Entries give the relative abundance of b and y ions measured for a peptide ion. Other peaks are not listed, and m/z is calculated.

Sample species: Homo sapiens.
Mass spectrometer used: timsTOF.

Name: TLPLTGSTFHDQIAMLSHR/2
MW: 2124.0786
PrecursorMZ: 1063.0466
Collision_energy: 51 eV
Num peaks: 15
399.210 77 y3
425.276 51 b4
512.294 67 y4
526.324 24 b5
643.334 49 y5
670.377 12 b7
714.372 73 y6
827.456 100 y7
955.514 45 y8
1055.552 75 b10
1070.541 75 y9
1170.579 12 b11
1207.600 68 y10
1298.638 42 b12
1354.668 58 y11

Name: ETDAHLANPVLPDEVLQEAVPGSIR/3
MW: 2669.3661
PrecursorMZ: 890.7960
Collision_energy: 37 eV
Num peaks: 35
288.203 10 y2
426.696 44 b8^2
432.257 17 y4
475.222 55 b9^2
478.762 56 y9^2
524.757 35 b10^2
529.309 100 y5
535.304 27 y10^2
581.299 44 b11^2
628.378 39 y6
629.825 24 b12^2
649.359 46 y12^2
667.305 23 b6
699.415 25 y7
738.342 8 b7
751.860 27 b14^2
755.399 63 y14^2
801.394 20 b15^2
811.941 31 y15^2
828.457 38 y8
852.385 44 b8
910.002 21 y17^2
921.965 42 b17^2
949.437 17 b9
956.516 24 y9
986.487 31 b18^2
1022.005 28 b19^2
1048.506 35 b10
1069.600 18 y10
1071.539 56 b20^2
1148.576 49 b22^2
1161.590 37 b11
1168.668 21 y11
1412.738 23 y13
1509.791 5 y14

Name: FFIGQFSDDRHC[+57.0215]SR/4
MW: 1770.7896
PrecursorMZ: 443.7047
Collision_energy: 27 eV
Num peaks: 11
358.174 18 y5^2
415.688 100 y6^2
422.182 50 y3
465.250 53 b4
473.201 17 y7^2
516.717 82 y8^2
559.241 8 y4
590.252 58 y9^2
654.281 39 y10^2
682.792 50 y11^2
739.334 43 y12^2

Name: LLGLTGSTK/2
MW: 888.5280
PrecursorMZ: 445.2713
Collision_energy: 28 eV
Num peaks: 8
248.160 29 y2
284.197 27 b3
335.193 44 y3
392.214 27 y4
493.262 20 y5
606.346 30 y6
663.367 100 y7
776.451 17 y8

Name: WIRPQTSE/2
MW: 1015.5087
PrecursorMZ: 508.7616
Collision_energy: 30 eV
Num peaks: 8
336.140 38 y3
456.272 86 b3
561.251 32 y5
681.383 67 b5
717.353 100 y6
782.431 79 b6
830.437 56 y7
869.463 37 b7

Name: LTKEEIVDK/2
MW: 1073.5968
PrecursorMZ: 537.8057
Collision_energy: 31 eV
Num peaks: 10
472.277 26 b4
474.292 51 y4
601.319 100 b5
603.335 40 y5
714.403 39 b6
732.377 21 y6
813.472 57 b7
860.472 18 y7
928.499 16 b8
961.520 38 y8

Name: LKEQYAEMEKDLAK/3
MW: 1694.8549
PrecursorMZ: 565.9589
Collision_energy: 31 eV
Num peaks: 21
371.229 35 b3
417.723 41 y7^2
446.261 52 y4
499.287 45 b4
517.763 37 y9^2
574.356 40 y5
599.295 45 y10^2
662.351 12 b5
663.324 36 y11^2
683.321 67 b11^2
703.398 39 y6
727.845 100 y12^2
733.388 11 b6
775.382 68 b13^2
791.893 24 y13^2
834.439 47 y7
862.430 46 b7
963.482 34 y8
993.471 11 b8
1034.519 5 y9
1197.582 24 y10

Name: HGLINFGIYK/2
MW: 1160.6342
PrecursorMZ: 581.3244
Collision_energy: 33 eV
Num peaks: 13
195.088 51 b2
308.172 44 b3
310.176 65 y2
421.256 56 b4
535.299 40 b5
627.350 77 y5
682.367 29 b6
739.389 100 b7
741.393 46 y6
852.473 65 b8
854.477 17 y7
967.561 39 y8
1024.583 39 y9

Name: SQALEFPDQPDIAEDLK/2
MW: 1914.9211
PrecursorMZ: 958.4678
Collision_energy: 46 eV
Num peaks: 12
287.135 85 b3
375.224 33 y3
400.219 37 b4
529.262 100 b5
575.304 46 y5
676.330 54 b6
688.388 48 y6
900.467 26 y8
1016.468 18 b9
1028.526 33 y9
1240.606 50 y11
1700.838 29 y15